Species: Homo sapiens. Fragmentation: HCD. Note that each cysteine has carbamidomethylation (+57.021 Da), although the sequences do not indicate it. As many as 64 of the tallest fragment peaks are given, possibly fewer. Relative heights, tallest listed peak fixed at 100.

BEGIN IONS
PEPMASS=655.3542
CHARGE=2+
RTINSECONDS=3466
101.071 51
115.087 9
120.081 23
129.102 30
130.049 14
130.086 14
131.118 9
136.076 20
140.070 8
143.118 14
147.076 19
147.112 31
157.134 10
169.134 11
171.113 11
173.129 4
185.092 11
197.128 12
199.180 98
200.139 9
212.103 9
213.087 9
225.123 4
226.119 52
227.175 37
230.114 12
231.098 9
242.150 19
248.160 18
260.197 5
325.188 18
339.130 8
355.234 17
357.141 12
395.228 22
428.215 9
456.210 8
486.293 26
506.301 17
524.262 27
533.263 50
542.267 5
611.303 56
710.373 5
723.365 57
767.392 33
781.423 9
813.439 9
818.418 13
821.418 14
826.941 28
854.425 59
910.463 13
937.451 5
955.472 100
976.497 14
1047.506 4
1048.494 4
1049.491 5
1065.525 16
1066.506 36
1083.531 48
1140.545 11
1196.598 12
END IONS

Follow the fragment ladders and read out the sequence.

Precursor record: m/z 655.3542 | charge 2+ | neutral mass 1308.694 Da.

The y ions, taken from the C-terminus, build up from water plus a proton (19.018):
y1 147.112: +128.094 = K
y2 248.160: +101.048 = T
y3 395.228: +147.068 = F
y5 611.303: +216.075 = maybe D + T, or E + S; order not shown
y6 710.373: +99.070 = V
y7 767.392: +57.019 = G
y8 854.425: +87.033 = S
y9 955.472: +101.047 = T
y10 1083.531: +128.059 = Q
End of the y ladder to MH+: 226.17 = a gap consistent with L/I + L/I

The b series is read from the N-terminus and starts from a proton (1.007):
b2 227.175: +226.168 = a gap consistent with L/I + L/I
b3 355.234: +128.059 = Q

What the steps support is {226.168}QTSGV{216.075}FTK; they leave the rest open.

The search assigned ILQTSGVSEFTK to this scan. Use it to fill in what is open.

IL weighs 226.168, for the gap of 226.168.
SE weighs 216.075, for the gap of 216.075.
Its calculated mass is 1308.693 Da, and the precursor gives 1308.694.

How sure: secure
Matched peaks:
147.11 → y1
248.16 → y2
395.23 → y3
611.30 → y5
710.37 → y6
767.39 → y7
854.43 → y8
955.47 → y9
1083.53 → y10
542.27 → y10 2+
227.18 → b2
355.23 → b3
129.10 → y1-H2O
130.09 → y1-NH3
1065.53 → y10-H2O
1066.51 → y10-NH3
533.26 → y10-H2O 2+
199.18 → a2
212.10 → int. QT-H2O
230.11 → int. QT
242.15 → int. LQ
101.07 → immonium Q
120.08 → immonium F